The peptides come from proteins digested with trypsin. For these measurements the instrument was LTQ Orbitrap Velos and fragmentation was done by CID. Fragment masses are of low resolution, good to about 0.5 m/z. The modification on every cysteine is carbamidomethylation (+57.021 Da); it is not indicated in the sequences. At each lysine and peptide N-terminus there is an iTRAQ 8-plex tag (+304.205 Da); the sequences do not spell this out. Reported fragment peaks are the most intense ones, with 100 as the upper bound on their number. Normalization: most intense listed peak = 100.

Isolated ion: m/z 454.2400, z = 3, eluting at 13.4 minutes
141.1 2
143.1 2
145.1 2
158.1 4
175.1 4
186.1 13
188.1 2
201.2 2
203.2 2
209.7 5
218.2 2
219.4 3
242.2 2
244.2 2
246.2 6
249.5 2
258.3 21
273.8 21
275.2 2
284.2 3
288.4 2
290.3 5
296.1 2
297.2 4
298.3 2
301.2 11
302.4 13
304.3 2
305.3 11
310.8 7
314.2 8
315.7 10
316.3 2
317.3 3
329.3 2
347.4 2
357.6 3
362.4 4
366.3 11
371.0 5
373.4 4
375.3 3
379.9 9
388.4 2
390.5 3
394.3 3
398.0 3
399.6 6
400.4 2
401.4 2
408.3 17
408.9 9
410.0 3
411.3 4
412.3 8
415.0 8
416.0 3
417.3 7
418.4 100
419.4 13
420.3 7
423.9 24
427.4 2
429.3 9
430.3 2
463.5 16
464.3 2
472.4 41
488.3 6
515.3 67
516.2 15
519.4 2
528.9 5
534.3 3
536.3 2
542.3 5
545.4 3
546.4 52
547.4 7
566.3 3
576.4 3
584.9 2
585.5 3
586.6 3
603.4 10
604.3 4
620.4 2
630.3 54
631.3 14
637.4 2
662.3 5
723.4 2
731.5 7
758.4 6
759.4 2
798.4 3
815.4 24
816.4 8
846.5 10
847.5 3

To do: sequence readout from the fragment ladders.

The neutral mass of the precursor (m/z 454.2400, 3+) is 1359.698 Da.

y ions: C-terminus first, starting mass water plus a proton (19.018):
y1 175.1: +156.1 = R
y2 290.3: +115.2 = D
y4 515.3: +225.0 = a gap consistent with P + Q
y5 630.3: +115.0 = D
y6 758.4: +128.1 = Q
y7 815.4: +57.0 = G
The gap from the last y ion to the whole peptide (MH+) is 545.3, which corresponds to a gap consistent with L/I + Q, after taking off the terminal +304.21

From the N-terminus, the b series, with one proton (1.007) as its origin:
b1 418.4: +417.4 = L/I with the terminal +304.21
b2 546.4: +128.0 = Q
b3 603.4: +57.0 = G
b4 731.5: +128.1 = Q
b5 846.5: +115.0 = D

These singly charged ions give only part of the sequence: LQGQD[225.0]DR. Any L could be I.

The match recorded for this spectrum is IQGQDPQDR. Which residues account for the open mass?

Gap 225.0 -> PQ (225.111)
Calculated mass 1359.705 Da; observed 1359.698 Da.

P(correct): 99%
Ion assignments:
175.1 → y1
290.3 → y2
515.3 → y4
258.3 → y4++
630.3 → y5
315.7 → y5++
758.4 → y6
379.9 → y6++
815.4 → y7
408.3 → y7++
418.4 → b1
546.4 → b2
273.8 → b2++
603.4 → b3
302.4 → b3++
731.5 → b4
366.3 → b4++
846.5 → b5
423.9 → b5++
415.0 → b5-H2O++
463.5 → b6-H2O++ or y8-H2O++
472.4 → y8++ or b6++
419.4 → b1 iso1
516.2 → y4 iso1
547.4 → b2 iso1
604.3 → b3 iso1
631.3 → y5 iso1
759.4 → y6 iso1
816.4 → y7 iso1
847.5 → b5 iso1